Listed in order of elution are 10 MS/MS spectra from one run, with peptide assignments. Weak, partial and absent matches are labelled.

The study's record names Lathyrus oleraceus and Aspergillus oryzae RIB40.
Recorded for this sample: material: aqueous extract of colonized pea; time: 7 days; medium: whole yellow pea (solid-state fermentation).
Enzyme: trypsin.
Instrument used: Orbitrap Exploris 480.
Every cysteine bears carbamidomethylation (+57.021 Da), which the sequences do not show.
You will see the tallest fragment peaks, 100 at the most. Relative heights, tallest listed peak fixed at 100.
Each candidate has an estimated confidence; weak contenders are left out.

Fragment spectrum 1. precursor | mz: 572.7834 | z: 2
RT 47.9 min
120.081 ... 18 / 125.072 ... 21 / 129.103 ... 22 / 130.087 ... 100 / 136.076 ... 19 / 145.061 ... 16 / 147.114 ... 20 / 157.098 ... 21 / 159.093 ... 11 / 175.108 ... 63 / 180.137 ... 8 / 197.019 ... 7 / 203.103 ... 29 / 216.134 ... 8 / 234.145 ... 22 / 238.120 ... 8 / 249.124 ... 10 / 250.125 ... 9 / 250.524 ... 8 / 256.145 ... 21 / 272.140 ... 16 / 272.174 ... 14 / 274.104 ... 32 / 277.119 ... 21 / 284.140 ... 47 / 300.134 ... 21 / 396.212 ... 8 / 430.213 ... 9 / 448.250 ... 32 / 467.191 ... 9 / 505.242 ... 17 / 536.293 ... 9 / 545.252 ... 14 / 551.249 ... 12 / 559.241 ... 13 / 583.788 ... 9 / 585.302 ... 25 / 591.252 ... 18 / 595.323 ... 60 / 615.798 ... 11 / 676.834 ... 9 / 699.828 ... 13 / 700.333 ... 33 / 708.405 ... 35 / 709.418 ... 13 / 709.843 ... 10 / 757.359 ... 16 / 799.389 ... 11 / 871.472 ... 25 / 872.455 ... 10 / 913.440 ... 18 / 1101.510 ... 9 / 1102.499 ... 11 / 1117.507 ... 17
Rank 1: SGEYLFATTR (highly likely)
Precursor mass error: -3.3 ppm | Matched intensity: 22% | Bonds covered: 5 of 9
Fragment annotation: y4 448.250; y5 595.323; y6 708.405; y7 871.472; b2 145.061; b3 274.104; imm(F) 120.081; imm(Y) 136.076

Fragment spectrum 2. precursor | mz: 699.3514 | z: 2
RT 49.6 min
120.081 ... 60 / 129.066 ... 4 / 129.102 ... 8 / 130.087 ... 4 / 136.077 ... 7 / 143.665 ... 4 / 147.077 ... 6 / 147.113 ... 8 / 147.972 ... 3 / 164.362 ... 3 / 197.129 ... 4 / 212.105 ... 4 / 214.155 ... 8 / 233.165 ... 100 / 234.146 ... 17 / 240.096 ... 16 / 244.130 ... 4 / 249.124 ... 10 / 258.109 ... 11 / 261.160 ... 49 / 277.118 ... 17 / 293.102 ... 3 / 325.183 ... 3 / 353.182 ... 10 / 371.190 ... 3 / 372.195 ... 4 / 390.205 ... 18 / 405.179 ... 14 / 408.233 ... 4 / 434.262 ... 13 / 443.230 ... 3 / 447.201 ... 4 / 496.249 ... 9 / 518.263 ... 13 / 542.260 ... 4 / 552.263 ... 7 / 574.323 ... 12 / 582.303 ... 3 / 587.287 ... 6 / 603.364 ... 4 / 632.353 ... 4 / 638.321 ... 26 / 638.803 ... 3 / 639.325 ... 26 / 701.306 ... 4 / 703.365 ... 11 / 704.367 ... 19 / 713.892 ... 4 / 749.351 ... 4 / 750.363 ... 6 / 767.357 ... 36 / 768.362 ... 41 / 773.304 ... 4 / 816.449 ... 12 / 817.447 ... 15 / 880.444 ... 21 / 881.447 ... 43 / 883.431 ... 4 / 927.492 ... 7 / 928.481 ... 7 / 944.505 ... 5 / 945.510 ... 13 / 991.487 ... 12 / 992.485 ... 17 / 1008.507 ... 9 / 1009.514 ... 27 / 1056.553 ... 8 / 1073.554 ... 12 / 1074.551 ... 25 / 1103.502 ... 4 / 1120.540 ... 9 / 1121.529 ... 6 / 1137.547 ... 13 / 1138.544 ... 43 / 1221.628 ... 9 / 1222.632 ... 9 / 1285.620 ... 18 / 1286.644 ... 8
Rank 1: IFEQLEGM[Oxidation]SLSK (almost certain)
Precursor mass error: -1.8 ppm | Matched intensity: 52% | Bonds covered: 8 of 11
Fragment annotation: y1 147.113; y2 234.146; y4 434.262; y6 638.321; y7 767.357; y8 880.444; y9 1008.507; y10 1137.547; b2 261.160; b3 390.205; b4 518.263; y1-H2O 129.102; y1-NH3 130.087; y6-CH4SO 574.323; y7-CH4SO 703.365; y7-H2O 749.351; y8-CH4SO 816.449; y9-CH4SO 944.505; y9-NH3 991.487; y9-NH3^2 496.249; y10-CH4SO 1073.554; b3-H2O 372.195; a2 233.165; internal FE-CO 249.124; internal EQ 258.109; internal FE 277.118; internal FEQ 405.179; imm(F) 120.081

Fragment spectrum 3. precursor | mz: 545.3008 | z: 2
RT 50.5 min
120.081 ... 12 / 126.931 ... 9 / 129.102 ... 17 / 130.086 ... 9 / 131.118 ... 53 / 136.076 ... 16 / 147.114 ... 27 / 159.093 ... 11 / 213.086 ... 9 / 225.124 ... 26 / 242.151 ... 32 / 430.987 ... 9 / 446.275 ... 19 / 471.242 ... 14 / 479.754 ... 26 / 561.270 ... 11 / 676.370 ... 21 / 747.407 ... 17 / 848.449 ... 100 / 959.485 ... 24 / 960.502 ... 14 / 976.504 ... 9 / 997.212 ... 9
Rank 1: LQTATEWLK (almost certain)
Precursor mass error: +0.4 ppm | Matched intensity: 69% | Bonds covered: 6 of 8
Fragment annotation: y1 147.114; y3 446.275; y5 676.370; y6 747.407; y7 848.449; y8 976.504; b2 242.151; y1-H2O 129.102; y1-NH3 130.086; y8-NH3 959.485; y8-H2O^2 479.754; b2-NH3 225.124; imm(W) 159.093

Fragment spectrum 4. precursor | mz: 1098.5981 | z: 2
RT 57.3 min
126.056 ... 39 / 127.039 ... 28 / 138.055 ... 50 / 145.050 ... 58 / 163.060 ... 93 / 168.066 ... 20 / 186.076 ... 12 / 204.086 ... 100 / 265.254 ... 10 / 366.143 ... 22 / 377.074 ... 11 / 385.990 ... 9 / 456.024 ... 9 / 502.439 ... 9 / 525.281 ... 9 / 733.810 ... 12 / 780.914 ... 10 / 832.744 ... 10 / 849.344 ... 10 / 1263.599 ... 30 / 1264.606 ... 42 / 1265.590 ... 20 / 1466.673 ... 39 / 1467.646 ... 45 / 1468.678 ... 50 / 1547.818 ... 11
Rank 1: no peptide assigned

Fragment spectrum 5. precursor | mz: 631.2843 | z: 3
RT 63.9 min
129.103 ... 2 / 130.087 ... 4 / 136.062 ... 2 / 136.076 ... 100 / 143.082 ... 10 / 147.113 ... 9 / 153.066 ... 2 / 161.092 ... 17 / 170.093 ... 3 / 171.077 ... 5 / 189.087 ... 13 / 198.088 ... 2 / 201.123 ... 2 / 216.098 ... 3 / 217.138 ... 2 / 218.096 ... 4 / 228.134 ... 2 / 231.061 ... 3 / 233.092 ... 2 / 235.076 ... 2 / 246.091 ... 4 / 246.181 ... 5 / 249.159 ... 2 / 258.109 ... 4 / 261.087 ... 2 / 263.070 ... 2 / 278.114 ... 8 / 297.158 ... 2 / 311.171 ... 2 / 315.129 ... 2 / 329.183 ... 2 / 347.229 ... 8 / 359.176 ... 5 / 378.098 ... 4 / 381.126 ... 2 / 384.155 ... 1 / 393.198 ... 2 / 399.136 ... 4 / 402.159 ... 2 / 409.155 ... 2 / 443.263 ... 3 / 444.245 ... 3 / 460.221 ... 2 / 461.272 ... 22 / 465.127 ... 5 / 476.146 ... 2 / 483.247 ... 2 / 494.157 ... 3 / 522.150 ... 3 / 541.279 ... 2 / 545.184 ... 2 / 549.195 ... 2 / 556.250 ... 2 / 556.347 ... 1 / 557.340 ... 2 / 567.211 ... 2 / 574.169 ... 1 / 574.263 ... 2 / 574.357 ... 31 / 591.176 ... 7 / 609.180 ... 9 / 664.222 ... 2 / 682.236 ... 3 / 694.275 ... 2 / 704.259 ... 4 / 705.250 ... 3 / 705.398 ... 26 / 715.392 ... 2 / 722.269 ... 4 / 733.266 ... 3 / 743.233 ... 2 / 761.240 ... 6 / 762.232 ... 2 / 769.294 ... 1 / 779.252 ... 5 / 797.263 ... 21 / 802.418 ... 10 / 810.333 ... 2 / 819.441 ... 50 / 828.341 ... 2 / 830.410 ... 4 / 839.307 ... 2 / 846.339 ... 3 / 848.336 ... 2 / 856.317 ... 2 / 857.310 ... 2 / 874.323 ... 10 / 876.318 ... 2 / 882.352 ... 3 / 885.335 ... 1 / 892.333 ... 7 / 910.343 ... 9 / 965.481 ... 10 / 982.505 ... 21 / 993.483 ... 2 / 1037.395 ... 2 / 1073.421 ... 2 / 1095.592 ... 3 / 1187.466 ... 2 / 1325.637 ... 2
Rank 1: STSGSM[Oxidation]DDLYNMINTVK (almost certain)
Precursor mass error: -1.5 ppm | Matched intensity: 78% | Bonds covered: 12 of 16
Fragment annotation: y1 147.113; y2 246.181; y3 347.229; y4 461.272; y5 574.357; y6 705.398; y7 819.441; y8 982.505; y9 1095.592; y11 1325.637; b2 189.087; b6 567.211; b7 682.236; b8 797.263; b9 910.343; b10 1073.421; y1-H2O 129.103; y1-NH3 130.087; y4-H2O 443.263; y4-NH3 444.245; y5-H2O 556.347; y7-NH3 802.418; y8-NH3 965.481; y8-NH3^2 483.247; b2-H2O 171.077; b3-H2O 258.109; b4-H2O 315.129; b5-H2O 402.159; b6-H2O 549.195; b7-H2O 664.222; b8-CH4SO 733.266; b8-H2O 779.252; b9-H2O 892.333; a2 161.092; a9 882.352; internal NT-H2O 198.088; internal TV 201.123; internal NT 216.098; internal NM-CO 218.096; internal IN 228.134; internal DD 231.061; internal SM[Oxidation] 235.076; internal NM 246.091; internal M[Oxidation]D 263.070; internal YN 278.114; internal INT-H2O 311.171; internal INT 329.183; internal NMI 359.176; internal M[Oxidation]DD 378.098; internal YNM 409.155; internal MINT 460.221; internal SM[Oxidation]DD 465.127; imm(Y) 136.076

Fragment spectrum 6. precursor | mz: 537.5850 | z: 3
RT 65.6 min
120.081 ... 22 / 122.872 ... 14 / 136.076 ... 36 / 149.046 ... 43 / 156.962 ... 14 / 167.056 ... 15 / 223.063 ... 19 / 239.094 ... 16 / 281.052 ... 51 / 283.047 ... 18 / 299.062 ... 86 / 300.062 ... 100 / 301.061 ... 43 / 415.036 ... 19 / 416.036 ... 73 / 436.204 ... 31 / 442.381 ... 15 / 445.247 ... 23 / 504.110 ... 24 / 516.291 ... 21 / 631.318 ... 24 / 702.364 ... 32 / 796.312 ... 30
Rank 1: CCYAQLLADAAAAGR (highly likely)
Precursor mass error: -0.6 ppm | Matched intensity: 22% | Bonds covered: 5 of 14
Fragment annotation: y5 445.247; y6 516.291; y7 631.318; y8 702.364; b6 796.312; imm(Y) 136.076

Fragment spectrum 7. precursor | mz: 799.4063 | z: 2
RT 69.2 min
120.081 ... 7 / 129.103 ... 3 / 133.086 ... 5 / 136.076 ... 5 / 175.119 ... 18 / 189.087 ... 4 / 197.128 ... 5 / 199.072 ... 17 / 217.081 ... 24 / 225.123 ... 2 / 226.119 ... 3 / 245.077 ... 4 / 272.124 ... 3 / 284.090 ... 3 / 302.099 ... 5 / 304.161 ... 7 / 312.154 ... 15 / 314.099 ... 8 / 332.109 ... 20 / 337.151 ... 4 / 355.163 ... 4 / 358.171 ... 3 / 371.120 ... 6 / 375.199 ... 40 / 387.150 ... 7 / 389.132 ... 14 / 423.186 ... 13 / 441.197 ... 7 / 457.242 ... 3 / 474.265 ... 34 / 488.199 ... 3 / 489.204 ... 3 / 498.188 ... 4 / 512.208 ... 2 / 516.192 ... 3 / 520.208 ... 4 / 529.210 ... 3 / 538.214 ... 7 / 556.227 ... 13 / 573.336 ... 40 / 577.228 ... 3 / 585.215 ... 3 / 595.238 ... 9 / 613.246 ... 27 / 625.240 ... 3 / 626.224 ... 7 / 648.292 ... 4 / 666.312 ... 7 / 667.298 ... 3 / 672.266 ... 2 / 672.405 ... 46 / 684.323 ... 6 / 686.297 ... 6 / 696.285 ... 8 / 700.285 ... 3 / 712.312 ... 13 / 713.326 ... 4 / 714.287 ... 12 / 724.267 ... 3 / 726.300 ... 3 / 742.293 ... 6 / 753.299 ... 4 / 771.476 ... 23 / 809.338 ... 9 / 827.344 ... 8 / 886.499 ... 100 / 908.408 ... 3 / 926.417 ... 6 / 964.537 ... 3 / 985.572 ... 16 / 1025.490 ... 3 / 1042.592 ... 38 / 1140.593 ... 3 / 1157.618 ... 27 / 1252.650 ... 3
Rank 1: [Gln->pyro-Glu]-QLSEDGVDVVVVAER (almost certain)
Precursor mass error: -0.9 ppm | Matched intensity: 82% | Bonds covered: 13 of 14
Fragment annotation: y1 175.119; y2 304.161; y3 375.199; y4 474.265; y5 573.336; y6 672.405; y7 771.476; y8 886.499; y9 985.572; y10 1042.592; y11 1157.618; b2 225.123; b3 312.154; b4 441.197; b5 556.227; b6 613.246; b7 712.312; b8 827.344; b9 926.417; b10 1025.490; y3-NH3 358.171; y4-NH3 457.242; y11-NH3 1140.593; b4-H2O 423.186; b5-H2O 538.214; b6-H2O 595.238; b8-H2O 809.338; b9-H2O 908.408; a2 197.128; a7 684.323; internal SE-CO 189.087; internal SE-H2O 199.072; internal SE 217.081; internal ED 245.077; internal DGV 272.124; internal EDG-H2O 284.090; internal EDG 302.099; internal SED-H2O 314.099; internal SED 332.109; internal DGVD 387.150; internal SEDG 389.132

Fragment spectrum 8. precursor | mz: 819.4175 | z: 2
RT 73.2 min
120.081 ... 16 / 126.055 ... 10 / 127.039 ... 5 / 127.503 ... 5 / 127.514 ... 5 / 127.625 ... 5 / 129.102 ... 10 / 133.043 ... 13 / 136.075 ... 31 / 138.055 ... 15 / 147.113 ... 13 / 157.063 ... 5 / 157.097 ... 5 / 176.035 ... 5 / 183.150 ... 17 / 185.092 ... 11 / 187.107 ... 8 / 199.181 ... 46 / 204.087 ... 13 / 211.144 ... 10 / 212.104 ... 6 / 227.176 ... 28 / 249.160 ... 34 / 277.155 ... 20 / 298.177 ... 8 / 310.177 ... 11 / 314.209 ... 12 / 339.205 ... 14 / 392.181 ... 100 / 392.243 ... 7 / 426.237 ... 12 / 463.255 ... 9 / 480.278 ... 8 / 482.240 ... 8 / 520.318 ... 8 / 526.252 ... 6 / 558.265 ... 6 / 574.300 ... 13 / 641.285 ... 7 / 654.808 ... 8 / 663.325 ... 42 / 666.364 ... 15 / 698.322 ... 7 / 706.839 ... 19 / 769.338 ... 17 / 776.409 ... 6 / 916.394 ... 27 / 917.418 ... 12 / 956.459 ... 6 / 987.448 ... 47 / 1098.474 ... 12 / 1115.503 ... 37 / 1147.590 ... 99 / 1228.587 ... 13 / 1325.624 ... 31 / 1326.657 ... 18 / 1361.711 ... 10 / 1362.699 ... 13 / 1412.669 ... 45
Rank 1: IYDVPNNGVWSFVK (highly likely)
Precursor mass error: -2.7 ppm | Matched intensity: 36% | Bonds covered: 6 of 13
Fragment annotation: y1 147.113; y4 480.278; y5 666.364; y10 1147.590; y10^2 574.300; b2 277.155; b3 392.181; y1-H2O 129.102; y4-NH3 463.255; a2 249.160; internal PNNGV 482.240; imm(F) 120.081; imm(Y) 136.075

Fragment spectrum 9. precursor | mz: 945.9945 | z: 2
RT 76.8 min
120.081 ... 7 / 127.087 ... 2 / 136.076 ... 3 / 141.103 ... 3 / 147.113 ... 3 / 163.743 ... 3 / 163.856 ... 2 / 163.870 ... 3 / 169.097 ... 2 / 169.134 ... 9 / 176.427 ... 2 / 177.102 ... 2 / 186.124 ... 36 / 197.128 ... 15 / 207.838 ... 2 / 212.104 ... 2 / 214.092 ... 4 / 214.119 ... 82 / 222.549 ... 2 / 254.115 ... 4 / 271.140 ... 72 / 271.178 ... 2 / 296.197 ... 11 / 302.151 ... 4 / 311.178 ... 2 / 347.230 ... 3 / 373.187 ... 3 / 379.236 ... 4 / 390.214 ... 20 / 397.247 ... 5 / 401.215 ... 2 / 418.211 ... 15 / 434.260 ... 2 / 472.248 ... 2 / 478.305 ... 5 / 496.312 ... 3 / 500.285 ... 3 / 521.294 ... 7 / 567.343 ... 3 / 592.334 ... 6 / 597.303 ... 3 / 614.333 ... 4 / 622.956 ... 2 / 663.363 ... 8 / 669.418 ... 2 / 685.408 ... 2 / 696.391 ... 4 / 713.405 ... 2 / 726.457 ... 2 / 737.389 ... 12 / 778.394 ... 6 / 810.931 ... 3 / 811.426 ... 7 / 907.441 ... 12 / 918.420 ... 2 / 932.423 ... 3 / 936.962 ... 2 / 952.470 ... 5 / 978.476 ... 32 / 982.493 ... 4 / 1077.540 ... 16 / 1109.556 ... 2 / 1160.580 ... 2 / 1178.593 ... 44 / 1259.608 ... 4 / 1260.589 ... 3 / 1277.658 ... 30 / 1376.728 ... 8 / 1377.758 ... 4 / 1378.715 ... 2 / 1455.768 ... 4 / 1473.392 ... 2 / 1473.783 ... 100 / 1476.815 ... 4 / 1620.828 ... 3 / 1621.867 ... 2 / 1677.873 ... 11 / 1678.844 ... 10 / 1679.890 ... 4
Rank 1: NVGFPVVTVAEDAASSSIK (almost certain)
Precursor mass error: +0.5 ppm | Matched intensity: 83% | Bonds covered: 16 of 18
Fragment annotation: y1 147.113; y3 347.230; y4 434.260; y5 521.294; y6 592.334; y7 663.363; y8 778.394; y9 907.441; y10 978.476; y11 1077.540; y12 1178.593; y13 1277.658; y14 1376.728; y15 1473.783; y15^2 737.389; y16 1620.828; y16^2 810.931; y17 1677.873; b2 214.119; b3 271.140; b4 418.211; b6 614.333; b7 713.405; y12-H2O 1160.580; y15-H2O 1455.768; b3-NH3 254.115; b6-NH3 597.303; a2 186.124; a4 390.214; a7 685.408; internal PV-CO 169.134; internal PV 197.128; internal PVV 296.197; internal GFP 302.151; internal PVVT 397.247; internal PVVTV 496.312; imm(F) 120.081

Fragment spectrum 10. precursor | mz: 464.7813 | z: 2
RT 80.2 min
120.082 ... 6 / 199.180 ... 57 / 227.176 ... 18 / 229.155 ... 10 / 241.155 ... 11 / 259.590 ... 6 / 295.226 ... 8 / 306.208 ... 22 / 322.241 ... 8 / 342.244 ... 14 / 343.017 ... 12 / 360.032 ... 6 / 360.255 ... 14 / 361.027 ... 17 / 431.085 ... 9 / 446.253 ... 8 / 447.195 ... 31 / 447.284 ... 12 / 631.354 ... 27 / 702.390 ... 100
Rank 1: no peptide assigned